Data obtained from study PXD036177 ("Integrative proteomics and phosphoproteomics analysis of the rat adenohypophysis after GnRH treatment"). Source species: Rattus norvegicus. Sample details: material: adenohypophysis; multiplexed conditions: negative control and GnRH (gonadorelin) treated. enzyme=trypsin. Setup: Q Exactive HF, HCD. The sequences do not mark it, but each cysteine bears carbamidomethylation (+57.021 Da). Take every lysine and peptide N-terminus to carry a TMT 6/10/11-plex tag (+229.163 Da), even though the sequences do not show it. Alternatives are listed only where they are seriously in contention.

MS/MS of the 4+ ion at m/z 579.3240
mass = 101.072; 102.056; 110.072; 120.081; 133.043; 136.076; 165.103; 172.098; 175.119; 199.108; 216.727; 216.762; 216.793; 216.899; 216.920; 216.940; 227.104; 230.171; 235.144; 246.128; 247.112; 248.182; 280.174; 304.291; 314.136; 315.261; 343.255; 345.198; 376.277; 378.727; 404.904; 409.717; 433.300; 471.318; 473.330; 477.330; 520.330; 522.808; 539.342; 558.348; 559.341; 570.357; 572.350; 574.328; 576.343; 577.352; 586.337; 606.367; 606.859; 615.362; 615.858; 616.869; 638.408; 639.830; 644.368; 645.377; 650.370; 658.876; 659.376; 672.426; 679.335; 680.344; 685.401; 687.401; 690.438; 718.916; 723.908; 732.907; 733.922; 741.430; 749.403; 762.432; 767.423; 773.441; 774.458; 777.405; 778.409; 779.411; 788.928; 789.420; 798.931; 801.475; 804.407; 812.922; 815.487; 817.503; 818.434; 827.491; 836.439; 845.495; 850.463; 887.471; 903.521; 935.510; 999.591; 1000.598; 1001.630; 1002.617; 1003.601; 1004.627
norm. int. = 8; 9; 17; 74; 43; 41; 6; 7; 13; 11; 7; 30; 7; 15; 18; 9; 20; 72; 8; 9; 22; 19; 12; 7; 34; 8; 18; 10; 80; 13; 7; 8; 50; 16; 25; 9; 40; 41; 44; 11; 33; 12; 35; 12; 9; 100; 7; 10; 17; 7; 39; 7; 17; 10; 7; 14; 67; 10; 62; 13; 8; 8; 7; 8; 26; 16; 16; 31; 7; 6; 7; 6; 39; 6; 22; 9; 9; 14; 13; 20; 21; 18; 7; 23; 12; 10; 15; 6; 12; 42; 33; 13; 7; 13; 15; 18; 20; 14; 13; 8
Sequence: AKEEQVSSFCLGSGK (0.99)
PTMs: only the fixed ones
Calculated monoisotopic mass: 2313.2607 Da
Mass error: +2.7 ppm
Explained intensity: 47%
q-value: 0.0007
Species: Rattus norvegicus
Observed mass: 2313.267 Da
Peak annotations: 101.07 [Q immonium]; 102.06 [E immonium]; 120.08 [F immonium]; 133.04 [C(cam) immonium]; 230.17 [tag ion]; 280.17 [y4-H2O++]; 376.28 [y1]; 433.30 [y2]; 520.33 [y3]; 522.81 [b5++]; 559.34 [y4-H2O]; 572.35 [b6++]; 577.35 [y4]; 606.86 [b7-H2O++]; 615.86 [b7++]; 650.37 [b8-H2O++]; 659.38 [b8++]; 672.43 [y5-H2O]; 690.44 [y5]; 723.91 [b9-H2O++]; 732.91 [b9++]; 804.41 [b10-NH3++]; 812.92 [b10++]; 850.46 [y6]